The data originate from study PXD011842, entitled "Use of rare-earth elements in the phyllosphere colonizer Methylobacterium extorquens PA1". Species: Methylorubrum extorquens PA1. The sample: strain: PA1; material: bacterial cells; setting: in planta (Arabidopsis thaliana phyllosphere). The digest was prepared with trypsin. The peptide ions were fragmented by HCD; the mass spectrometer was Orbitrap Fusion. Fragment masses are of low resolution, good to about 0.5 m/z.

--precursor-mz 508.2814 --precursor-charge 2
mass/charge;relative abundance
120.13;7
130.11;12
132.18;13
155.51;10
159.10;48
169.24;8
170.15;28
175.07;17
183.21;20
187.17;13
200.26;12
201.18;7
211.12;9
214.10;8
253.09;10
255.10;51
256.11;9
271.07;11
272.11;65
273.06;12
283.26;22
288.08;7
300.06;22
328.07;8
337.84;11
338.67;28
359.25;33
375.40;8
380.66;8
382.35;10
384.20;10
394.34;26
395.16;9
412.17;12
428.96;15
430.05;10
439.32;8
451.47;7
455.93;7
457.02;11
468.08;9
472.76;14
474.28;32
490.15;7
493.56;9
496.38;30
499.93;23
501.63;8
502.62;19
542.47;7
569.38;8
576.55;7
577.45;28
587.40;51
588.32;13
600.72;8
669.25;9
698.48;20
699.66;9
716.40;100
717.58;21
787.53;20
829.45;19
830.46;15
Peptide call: WLELDALR (prob. 0.99)
Modified residues: none
Error: -1.6 ppm
Intensity explained: 35%
Measured neutral mass: 1014.548 Da
Labelled peaks: y6 716.40, a2 272.11, y5 587.40, y3 359.25, y4 474.28, b2 300.06, y6 M+1 717.58, y7 829.45, y1 175.07, y5 M+1 588.32, y5-H2O 569.38, y2 288.08, b4 542.47